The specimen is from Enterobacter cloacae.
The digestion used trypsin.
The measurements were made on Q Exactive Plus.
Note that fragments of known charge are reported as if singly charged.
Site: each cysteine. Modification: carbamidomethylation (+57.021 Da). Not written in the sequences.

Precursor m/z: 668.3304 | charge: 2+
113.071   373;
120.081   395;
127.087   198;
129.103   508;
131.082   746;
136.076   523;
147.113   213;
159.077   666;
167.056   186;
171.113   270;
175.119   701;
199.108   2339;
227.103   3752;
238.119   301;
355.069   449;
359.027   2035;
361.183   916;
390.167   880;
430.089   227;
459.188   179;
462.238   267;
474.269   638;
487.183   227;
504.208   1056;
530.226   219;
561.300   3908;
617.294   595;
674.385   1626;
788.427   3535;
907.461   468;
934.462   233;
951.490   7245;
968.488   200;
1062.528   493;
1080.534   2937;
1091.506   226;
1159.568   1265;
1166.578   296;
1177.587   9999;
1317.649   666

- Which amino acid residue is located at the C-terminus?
  Arginine, R.

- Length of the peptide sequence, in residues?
  The peptide has 12 residues.

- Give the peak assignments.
  a(2) 131.082, imm(Y) 136.076, b(2) 159.077, internal LG 171.113, y(1) 175.119, internal TP 199.108, internal PE 227.103, b(3)-H2O 238.119, y(3) 361.183, internal PEY 390.167, y(4) 474.269, internal PEYN 504.208, b(5)-H2O 530.226, y(5) 561.300, internal PEYNI 617.294, y(6) 674.385, y(7) 788.427, y(8)-NH3 934.462, y(8) 951.490, y(9)-H2O 1062.528, y(9) 1080.534, y(10)-H2O 1159.568, y(10) 1177.587

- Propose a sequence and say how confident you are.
  GTPEYNISLGER
Certainty: very strong, 99%